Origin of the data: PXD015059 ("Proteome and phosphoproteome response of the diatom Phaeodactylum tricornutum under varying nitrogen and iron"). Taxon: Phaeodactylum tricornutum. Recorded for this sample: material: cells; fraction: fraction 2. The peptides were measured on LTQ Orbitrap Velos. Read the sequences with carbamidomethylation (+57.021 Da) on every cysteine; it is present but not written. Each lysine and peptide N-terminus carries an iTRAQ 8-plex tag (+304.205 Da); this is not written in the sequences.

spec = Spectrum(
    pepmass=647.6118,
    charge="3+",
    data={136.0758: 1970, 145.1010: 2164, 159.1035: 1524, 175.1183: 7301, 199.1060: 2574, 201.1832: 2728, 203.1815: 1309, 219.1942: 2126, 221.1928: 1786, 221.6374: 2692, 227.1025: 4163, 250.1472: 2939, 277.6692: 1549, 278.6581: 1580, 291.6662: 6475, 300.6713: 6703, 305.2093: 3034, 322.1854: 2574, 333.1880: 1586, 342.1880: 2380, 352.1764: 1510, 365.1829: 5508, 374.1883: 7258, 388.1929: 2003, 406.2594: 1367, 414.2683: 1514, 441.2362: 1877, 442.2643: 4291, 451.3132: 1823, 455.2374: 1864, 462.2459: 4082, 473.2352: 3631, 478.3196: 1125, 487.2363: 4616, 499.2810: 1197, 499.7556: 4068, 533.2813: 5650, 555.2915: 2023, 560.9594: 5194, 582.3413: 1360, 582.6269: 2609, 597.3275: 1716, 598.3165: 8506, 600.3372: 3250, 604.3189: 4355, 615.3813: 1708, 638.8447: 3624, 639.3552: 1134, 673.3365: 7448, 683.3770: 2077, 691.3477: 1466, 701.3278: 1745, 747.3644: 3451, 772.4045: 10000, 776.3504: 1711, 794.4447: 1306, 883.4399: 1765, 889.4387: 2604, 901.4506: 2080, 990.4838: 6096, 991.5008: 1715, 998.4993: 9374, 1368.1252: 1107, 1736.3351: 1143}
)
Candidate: HGTM[Oxidation]PEVS[Phospho]AAAS[Phospho]FR
How sure: firm
Other candidates: none
PTMs: oxidation on M4, phosphorylation on S8 and phosphorylation on S12; Formula: C69[13C]7H123N22[15N]O30P2S; Error: -3.7 ppm; Bonds covered: 7 of 13; Observed mass: 1939.814 Da; Residues whose order the peaks leave open: P5-E6, V7-S12
Peak assignments: {"175.1183": "y1+", "221.6374": "b1++", "250.1472": "b2++", "291.6662": "b3-H2O++", "300.6713": "b3++", "305.2093": "cleaved tag", "322.1854": "y2+", "365.1829": "b4-H2O++", "374.1883": "b4++", "414.2683": "a1+", "442.2643": "b1+", "462.2459": "y4-H3PO4+", "487.2363": "b6++", "499.2810": "b2+", "533.2813": "y5-H3PO4+", "600.3372": "b3+", "604.3189": "y6-H3PO4+", "683.3770": "b4-CH4SO+", "747.3644": "b4+"}